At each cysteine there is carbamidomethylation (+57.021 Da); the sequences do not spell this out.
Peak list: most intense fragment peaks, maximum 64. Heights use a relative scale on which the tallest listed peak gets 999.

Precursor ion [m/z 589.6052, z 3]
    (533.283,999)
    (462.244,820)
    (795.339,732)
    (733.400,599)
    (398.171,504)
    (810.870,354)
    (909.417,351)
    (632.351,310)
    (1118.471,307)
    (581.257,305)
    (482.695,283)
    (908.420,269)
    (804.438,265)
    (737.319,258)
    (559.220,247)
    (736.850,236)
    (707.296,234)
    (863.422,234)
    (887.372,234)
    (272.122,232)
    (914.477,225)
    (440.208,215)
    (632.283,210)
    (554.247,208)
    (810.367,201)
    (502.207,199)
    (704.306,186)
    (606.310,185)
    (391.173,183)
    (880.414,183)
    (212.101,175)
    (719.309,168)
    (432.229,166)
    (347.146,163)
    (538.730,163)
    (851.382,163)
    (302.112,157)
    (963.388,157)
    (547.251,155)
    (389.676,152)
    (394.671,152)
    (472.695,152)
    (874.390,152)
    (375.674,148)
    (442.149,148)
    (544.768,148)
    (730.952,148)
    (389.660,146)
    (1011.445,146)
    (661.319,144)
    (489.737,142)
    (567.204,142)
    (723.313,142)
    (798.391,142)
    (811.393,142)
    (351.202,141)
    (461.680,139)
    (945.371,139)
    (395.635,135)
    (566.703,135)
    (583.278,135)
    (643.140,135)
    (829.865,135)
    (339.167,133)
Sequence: FFDEHASEATVATWR [90%]
Mods: none; Chemical formula: C80H111N21O25; Precursor error: -6.9 ppm; Matched intensity: 28%; Cleavages seen: 7 of 14; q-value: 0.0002; Protein match: Acyl-[acyl-carrier-protein] dehydrogenase MbtN (CCNA_00077, A0A0H3C2N9); Protein positions: 27-41; Protein's organism: Caulobacter vibrioides; Measured neutral mass: 1765.794 Da; Residues whose order the peaks leave open: D3-E8, T13-R15
Explained peaks:
- y3, 462.244
- y4, 533.283
- y5, 632.351
- y6, 733.400
- y13++, 736.850
- y7, 804.438
- y14++, 810.367
- y14++ iso1, 810.870
- b8-H2O, 945.371
- b8, 963.388

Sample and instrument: The sample is from Caulobacter vibrioides NA1000. Sample conditions: strain: NA1000; material: whole cells. Proteolysis: trypsin. The experiment used timsTOF Pro as its mass spectrometer.